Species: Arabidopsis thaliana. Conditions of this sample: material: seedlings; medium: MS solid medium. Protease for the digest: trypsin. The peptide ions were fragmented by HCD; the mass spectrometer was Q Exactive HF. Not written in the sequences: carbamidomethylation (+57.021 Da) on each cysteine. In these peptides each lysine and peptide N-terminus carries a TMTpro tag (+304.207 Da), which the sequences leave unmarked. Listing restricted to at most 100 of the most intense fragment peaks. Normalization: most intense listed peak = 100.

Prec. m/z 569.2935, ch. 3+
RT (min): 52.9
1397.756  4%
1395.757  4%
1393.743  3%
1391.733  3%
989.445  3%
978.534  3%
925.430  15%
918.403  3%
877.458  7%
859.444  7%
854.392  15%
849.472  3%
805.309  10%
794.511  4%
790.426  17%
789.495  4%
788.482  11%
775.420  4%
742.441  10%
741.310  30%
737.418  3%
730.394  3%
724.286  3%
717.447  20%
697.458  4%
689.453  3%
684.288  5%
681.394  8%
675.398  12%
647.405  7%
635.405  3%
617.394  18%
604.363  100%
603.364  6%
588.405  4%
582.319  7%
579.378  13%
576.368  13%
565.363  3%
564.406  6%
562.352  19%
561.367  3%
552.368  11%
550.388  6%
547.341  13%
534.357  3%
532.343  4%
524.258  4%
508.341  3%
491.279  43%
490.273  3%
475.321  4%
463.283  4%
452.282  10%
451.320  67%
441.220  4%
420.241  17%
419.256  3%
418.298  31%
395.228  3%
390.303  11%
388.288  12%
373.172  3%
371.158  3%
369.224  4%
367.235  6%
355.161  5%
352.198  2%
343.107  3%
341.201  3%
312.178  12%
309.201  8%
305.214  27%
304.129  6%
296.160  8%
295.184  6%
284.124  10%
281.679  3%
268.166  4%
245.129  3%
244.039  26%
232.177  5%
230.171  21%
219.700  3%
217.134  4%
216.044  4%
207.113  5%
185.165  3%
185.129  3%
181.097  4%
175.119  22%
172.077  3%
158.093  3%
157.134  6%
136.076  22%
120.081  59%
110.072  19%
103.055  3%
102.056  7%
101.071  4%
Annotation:
- 175.12: y1
- 312.18: y2
- 441.22: y3
- 805.31: y6
- 420.24: b1
- 491.28: b2
- 604.36: b3
- 717.45: b4
- 788.48: b5
- 158.09: y1-NH3
- 524.26: y4-CH4SO
- 684.29: y5-CH4SO
- 741.31: y6-CH4SO
- 854.39: y7-CH4SO
- 925.43: y8-CH4SO
- 463.28: a2
- 576.37: a3
- 689.45: a4
- 102.06: imm. E
- 110.07: imm. H
- 305.21: intact tag
Sequence: DALIALGCM(ox)EHR (confidence 99%)
Modified residues: oxidation on M9
Formula: C65[13C]7H121N19[15N]2O22S2
Intensity explained: 38%
Backbone bonds with an ion: 9 of 11
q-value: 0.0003
Observed mass: 1704.859 Da